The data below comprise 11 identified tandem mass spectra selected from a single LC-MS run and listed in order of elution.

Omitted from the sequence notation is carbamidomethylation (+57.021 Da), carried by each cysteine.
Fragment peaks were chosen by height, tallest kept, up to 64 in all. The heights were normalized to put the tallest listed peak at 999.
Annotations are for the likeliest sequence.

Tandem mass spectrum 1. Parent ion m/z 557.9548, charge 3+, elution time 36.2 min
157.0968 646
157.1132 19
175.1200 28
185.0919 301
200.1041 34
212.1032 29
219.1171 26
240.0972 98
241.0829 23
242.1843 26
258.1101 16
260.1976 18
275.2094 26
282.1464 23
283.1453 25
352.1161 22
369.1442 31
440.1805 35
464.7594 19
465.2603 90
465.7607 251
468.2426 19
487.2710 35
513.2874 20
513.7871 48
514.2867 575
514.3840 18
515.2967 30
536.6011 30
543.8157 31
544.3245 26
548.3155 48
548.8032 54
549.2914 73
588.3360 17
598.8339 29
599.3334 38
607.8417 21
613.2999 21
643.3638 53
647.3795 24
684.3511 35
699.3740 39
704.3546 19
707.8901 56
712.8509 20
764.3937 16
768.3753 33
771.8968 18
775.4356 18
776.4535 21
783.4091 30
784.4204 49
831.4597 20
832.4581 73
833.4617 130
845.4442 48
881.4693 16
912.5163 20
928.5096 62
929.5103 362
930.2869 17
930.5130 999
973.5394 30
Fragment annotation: {"260.1976": "y2 +IK", "588.3360": "y5 +EAQ", "845.4442": "y7 +EQ", "973.5394": "y8 +K", "487.2710": "y8++", "543.8157": "y9++ +I", "607.8417": "y10++ +Q", "643.3638": "y11++ +A", "707.8901": "y12++ +E", "258.1101": "b2 +EQ", "699.3740": "y6-NH3", "598.8339": "y10-H2O++", "599.3334": "y10-NH3++", "240.0972": "b2-H2O", "241.0829": "b2-NH3", "369.1442": "b3-H2O", "440.1805": "b4-H2O"}
Hits:
* EQEAQIKEQEAQIK | fairly high, 90%
Elemental formula: C70H118N20O27
Monoisotopic mass: 1670.8475 Da
Mass error: -3.0 ppm
Residues whose order the peaks leave open: E1-Q2, E8-Q9, E10-Q12, I13-K14

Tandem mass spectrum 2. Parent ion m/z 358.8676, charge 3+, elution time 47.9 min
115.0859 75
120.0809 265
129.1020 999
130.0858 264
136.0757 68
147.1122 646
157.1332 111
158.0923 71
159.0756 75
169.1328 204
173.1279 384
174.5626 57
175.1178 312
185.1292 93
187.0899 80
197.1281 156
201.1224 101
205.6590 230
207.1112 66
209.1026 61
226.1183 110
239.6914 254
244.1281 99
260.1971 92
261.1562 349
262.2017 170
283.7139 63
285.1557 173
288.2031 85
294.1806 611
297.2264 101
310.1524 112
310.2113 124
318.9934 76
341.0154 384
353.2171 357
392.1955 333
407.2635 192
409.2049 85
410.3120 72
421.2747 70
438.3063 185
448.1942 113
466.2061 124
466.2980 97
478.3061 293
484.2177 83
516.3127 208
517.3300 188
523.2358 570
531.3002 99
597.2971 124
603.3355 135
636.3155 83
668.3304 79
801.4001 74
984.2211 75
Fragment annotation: {"147.1122": "y1 +K", "294.1806": "y2 +F", "407.2635": "y3 +L", "478.3061": "y4 +A", "310.1524": "b3 +TAH", "484.2177": "b5 +SS", "597.2971": "b6 +L", "668.3304": "b7 +A", "129.1020": "y1-H2O", "130.0858": "y1-NH3", "466.2061": "b5-H2O", "120.0809": "immonium F"}
Hits:
* TAHSSLALFK | high, 99%
Elemental formula: C49H79N13O14
Monoisotopic mass: 1073.5869 Da
Mass error: -5.5 ppm
Residues whose order the peaks leave open: T1-H3

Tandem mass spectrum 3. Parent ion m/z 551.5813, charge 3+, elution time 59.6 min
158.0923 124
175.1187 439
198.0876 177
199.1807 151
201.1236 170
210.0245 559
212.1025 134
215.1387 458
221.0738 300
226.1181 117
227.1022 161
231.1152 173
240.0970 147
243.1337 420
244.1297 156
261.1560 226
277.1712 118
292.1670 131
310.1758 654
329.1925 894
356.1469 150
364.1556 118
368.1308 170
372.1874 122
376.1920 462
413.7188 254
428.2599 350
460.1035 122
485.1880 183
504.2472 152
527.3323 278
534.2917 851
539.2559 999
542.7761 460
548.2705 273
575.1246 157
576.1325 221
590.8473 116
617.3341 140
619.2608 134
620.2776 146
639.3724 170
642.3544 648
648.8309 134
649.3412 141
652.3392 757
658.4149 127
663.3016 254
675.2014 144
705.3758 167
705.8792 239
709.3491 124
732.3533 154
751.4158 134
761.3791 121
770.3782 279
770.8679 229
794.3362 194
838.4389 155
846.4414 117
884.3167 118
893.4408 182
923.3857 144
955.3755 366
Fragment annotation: {"175.1187": "y1 +R", "376.1920": "y3 +SN", "539.2559": "y4 +Y", "652.3392": "y5 +L", "838.4389": "y7 +SV", "158.0923": "y1-NH3", "198.0876": "b3-H2O", "884.3167": "b9-H2O", "356.1469": "int(PEE)", "485.1880": "int(PEEE)"}
Hits:
* GSADPEEESVLYSNR | fairly high, 90%
Elemental formula: C68H105N19O29
Monoisotopic mass: 1651.7326 Da
Mass error: -6.3 ppm
Residues whose order the peaks leave open: G1-E8, S9-V10, S13-N14

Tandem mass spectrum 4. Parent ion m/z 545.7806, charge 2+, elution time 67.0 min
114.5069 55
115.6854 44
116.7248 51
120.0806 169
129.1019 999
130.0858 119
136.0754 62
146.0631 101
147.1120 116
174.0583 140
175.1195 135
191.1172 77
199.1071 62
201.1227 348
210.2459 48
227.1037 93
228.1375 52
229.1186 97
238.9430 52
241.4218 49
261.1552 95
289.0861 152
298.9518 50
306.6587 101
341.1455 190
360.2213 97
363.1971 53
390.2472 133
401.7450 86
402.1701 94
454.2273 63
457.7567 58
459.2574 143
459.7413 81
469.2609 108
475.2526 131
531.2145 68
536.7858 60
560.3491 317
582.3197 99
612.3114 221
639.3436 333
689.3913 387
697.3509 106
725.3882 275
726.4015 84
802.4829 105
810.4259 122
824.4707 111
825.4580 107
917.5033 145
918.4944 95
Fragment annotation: {"175.1195": "y1 +R", "390.2472": "y3 +SK", "560.3491": "y5 +AV", "689.3913": "y6 +E", "802.4829": "y7 +L", "401.7450": "y7++", "917.5033": "y8 +D", "459.2574": "y8++", "174.0583": "b1 +[Acetyl]-M", "289.0861": "b2 +D", "402.1701": "b3 +L", "531.2145": "b4 +E", "146.0631": "a1", "536.7858": "precursor-H2O++"}
Hits:
* [Acetyl]-MDLEAVSKR | high, 99%
Elemental formula: C45H79N13O16S
Monoisotopic mass: 1089.5488 Da
Mass error: -2.0 ppm
Residues whose order the peaks leave open: A5-V6, S7-K8
Probable co-eluting peptide: DLKPENIVLHDVGGK/3 at m/z 545.30, with y1 147.1120, b2 229.1186, y3 261.1552, y5 475.2526, y6 612.3114, b6 697.3509

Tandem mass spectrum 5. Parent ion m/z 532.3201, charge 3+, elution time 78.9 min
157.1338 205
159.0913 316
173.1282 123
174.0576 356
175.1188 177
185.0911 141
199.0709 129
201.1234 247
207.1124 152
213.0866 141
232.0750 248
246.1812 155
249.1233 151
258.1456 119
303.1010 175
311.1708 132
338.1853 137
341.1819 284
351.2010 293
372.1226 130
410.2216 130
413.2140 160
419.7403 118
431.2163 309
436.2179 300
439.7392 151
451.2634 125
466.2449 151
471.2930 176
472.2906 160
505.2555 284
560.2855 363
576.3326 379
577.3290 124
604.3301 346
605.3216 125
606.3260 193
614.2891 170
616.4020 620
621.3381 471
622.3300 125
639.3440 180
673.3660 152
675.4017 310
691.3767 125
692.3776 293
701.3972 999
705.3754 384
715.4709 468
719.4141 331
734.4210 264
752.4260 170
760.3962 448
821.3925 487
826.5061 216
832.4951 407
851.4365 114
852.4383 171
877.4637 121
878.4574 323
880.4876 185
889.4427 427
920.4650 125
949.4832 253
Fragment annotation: {"246.1812": "y2 +VK", "616.4020": "y6", "715.4709": "y7 +V", "201.1234": "b2 +VT", "338.1853": "b3 +H", "451.2634": "b4 +L", "639.3440": "b6 +ST", "752.4260": "b7 +L", "880.4876": "b8 +Q", "826.5061": "y8-NH3", "621.3381": "b6-H2O", "311.1708": "b6-H2O++", "734.4210": "b7-H2O", "173.1282": "a2", "258.1456": "int(GSL)"}
Hits:
* VTHLSTLQVGSLIVK | high, 99%
Elemental formula: C72H127N19O21
Monoisotopic mass: 1593.9454 Da
Mass error: -4.3 ppm
Residues whose order the peaks leave open: V1-T2, S5-T6, G10-I13, V14-K15
Probable co-eluting peptide: FRGPFTDVVTTNLK/3 at m/z 532.29, with y5 576.3326, b5 605.3216, y6 675.4017, b7 821.3925, b8 920.4650

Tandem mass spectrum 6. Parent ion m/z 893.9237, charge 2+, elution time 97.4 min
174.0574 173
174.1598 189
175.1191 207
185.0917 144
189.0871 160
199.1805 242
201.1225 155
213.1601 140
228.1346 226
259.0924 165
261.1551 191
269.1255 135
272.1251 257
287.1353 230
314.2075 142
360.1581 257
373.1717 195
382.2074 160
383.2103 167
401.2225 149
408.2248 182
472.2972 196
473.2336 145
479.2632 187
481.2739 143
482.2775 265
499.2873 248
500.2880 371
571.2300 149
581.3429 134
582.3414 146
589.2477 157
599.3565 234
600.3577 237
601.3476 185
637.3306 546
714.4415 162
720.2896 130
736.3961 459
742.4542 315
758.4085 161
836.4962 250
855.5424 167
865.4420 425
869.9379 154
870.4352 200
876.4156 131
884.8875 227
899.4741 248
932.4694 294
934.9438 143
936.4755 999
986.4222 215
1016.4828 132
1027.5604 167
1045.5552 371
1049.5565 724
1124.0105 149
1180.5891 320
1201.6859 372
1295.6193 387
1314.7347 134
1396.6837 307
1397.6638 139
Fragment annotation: {"261.1551": "y2 +NK", "408.2248": "y3 +F", "479.2632": "y4 +A", "637.3306": "y6 +GT", "736.3961": "y7 +V", "865.4420": "y8 +E", "936.4755": "y9 +A", "1049.5565": "y10 +I", "1180.5891": "y11 +M", "1295.6193": "y12 +D", "1396.6837": "y13 +T", "189.0871": "b2 +ST", "272.1251": "b3-H2O", "373.1717": "b4-H2O", "589.2477": "b6-H2O", "720.2896": "b7-H2O", "360.1581": "int(DMI)"}
Hits:
* STTTTDMIAEVGTAFNK | high, 99%
Elemental formula: C75H123N19O29S
Monoisotopic mass: 1785.8455 Da
Mass error: -7.1 ppm
Residues whose order the peaks leave open: S1-T2, G12-T13, N16-K17

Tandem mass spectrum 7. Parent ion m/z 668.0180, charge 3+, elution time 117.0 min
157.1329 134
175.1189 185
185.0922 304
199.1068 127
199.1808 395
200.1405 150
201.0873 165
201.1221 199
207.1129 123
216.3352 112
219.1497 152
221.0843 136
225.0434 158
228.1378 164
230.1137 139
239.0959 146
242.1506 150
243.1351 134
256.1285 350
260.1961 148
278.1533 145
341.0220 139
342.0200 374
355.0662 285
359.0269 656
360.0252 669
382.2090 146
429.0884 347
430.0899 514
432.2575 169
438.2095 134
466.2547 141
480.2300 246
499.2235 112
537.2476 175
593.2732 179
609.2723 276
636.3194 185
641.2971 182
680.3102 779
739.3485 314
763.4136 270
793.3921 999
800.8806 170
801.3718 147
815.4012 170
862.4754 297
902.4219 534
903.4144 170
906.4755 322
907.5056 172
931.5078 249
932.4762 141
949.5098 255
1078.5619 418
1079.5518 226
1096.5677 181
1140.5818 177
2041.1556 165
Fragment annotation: {"278.1533": "y2 +MK", "480.2300": "y4 +MA", "609.2723": "y5 +E", "680.3102": "y6 +A", "793.3921": "y7 +L", "906.4755": "y8 +L", "1140.5818": "y10 +SF", "763.4136": "b7", "382.2090": "b7++", "862.4754": "b8 +V", "949.5098": "b9 +S", "1096.5677": "b10 +F", "931.5078": "b9-H2O", "932.4762": "b9-NH3", "466.2547": "b9-H2O++", "1078.5619": "b10-H2O", "1079.5518": "b10-NH3", "199.1808": "a2"}
Hits:
* LLAEHQAVSFLLAEMAMK | high, 99%
Elemental formula: C90H148N22O25S2
Monoisotopic mass: 2001.0427 Da
Mass error: -5.3 ppm
Residues whose order the peaks leave open: L1-A7, M15-A16, M17-K18

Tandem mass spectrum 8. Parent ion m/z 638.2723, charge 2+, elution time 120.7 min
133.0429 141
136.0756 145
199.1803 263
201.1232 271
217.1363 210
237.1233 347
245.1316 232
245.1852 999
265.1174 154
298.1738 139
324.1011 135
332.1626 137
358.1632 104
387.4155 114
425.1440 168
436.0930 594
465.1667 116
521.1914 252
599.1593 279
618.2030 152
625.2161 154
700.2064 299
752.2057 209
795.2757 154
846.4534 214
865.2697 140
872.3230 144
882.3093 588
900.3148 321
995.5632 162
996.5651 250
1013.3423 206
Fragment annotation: {"245.1852": "y2 +LI", "265.1174": "b2 +TY", "425.1440": "b3 +C", "700.2064": "b5 +CD", "900.3148": "b7 +LS", "795.2757": "b6-H2O", "882.3093": "b7-H2O", "1013.3423": "b8-H2O", "237.1233": "a2", "872.3230": "a7", "201.1232": "int(LS)", "217.1363": "int(ML-CO)", "245.1316": "int(ML)", "324.1011": "int(YC)", "332.1626": "int(LSM)", "436.0930": "int(CCD)", "599.1593": "int(YCCD)", "133.0429": "immonium C(cam)", "136.0756": "immonium Y"}
Hits:
* TYCCDLSMLI | high, 99%
Elemental formula: C53H86N12O18S3
Monoisotopic mass: 1274.5345 Da
Mass error: -3.5 ppm
Residues whose order the peaks leave open: T1-Y2, C4-D5, L6-S7

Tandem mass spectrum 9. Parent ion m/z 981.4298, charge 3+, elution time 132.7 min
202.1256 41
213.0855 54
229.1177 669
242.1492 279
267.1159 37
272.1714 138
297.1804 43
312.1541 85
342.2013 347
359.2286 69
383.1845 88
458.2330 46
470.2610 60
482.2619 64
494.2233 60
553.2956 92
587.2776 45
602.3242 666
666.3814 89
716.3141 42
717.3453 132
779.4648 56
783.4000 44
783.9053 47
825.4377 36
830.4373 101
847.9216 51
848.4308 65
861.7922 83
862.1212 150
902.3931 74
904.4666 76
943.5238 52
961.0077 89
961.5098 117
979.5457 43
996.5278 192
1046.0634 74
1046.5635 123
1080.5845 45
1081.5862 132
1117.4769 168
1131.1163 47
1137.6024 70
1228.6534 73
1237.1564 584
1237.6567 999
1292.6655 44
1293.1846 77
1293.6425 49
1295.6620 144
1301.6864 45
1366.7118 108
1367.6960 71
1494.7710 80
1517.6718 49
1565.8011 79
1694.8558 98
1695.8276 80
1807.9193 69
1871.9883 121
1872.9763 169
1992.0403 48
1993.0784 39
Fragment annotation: {"272.1714": "y2 +PR", "458.2330": "y4 +GE", "587.2776": "y5 +E", "716.3141": "y6 +E", "902.3931": "y7 +W", "1117.4769": "y9 +SQ", "267.1159": "a2"}
Hits:
* MYENFVEEVDAVDNGISQWEEGEPR | fairly high, 90%
Elemental formula: C127H184N32O47S
Monoisotopic mass: 2941.2712 Da
Mass error: -1.2 ppm
Residues whose order the peaks leave open: M1-I16, S17-Q18, G22-E23, P24-R25

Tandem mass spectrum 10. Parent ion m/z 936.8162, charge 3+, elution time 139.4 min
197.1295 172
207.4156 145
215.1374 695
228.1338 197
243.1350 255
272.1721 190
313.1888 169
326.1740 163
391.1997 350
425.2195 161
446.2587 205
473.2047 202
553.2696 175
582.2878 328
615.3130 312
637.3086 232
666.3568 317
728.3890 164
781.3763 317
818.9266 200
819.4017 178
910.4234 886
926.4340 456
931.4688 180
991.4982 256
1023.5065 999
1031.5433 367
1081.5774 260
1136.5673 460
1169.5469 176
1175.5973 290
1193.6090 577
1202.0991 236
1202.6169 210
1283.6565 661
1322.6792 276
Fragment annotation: {"425.2195": "y3 +SYR", "553.2696": "y4 +Q", "666.3568": "y5 +L", "781.3763": "y6 +D", "391.1997": "y6++", "910.4234": "y7 +E", "1023.5065": "y8 +L", "1193.6090": "y10 +GI", "1322.6792": "y11 +E", "818.9266": "y14++ +KDA", "1031.5433": "y18++", "1283.6565": "y22++", "243.1350": "b2 +EI", "1175.5973": "y10-H2O", "215.1374": "a2", "228.1338": "int(QV)", "313.1888": "int(VNV)"}
Hits:
* EIYNQVNVVLKDAEGILEDLQSYR | fairly high, 90%
Elemental formula: C124H198N32O42
Monoisotopic mass: 2807.4341 Da
Mass error: -2.6 ppm
Residues whose order the peaks leave open: E1-I2, Y3-V6, N7-L10, K11-A13, G15-I16, S22-R24

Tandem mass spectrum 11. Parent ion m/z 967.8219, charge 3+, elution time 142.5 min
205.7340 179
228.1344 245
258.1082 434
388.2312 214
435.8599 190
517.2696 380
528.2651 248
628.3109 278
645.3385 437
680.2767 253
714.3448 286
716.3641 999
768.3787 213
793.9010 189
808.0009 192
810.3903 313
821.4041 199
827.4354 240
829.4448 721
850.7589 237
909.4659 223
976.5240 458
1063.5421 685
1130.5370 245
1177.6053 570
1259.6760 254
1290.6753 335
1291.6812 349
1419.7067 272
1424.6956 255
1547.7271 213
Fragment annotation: {"388.2312": "y3 +NVR", "517.2696": "y4 +E", "645.3385": "y5 +Q", "716.3641": "y6 +A", "829.4448": "y7 +L", "976.5240": "y8 +F", "1063.5421": "y9 +S", "1177.6053": "y10 +N", "1290.6753": "y11 +L", "1419.7067": "y12 +E", "228.1344": "b2 +LN", "714.3448": "b7", "827.4354": "b8 +I", "628.3109": "y5-NH3", "810.3903": "b8-NH3", "909.4659": "b9-NH3", "258.1082": "int(QE)", "1291.6812": "y11 isotope"}
Hits:
* LNSGDNLIVEEAVQELNSFLAQENVR | high, 99%
Elemental formula: C124H201N35O45
Monoisotopic mass: 2900.4516 Da
Mass error: -2.7 ppm
Residues whose order the peaks leave open: L1-N2, S3-L7, V9-Q14, N24-R26

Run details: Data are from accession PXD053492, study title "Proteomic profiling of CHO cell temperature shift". Origin (species): Cricetulus griseus. Experimental condition: strain: CHO-K1 (monoclonal antibody producing); material: cells; medium: SFM-II; treatment: 37 °C (no shift). The proteins underwent trypsin digestion. Mass spectrometer Orbitrap Eclipse, fragmentation HCD.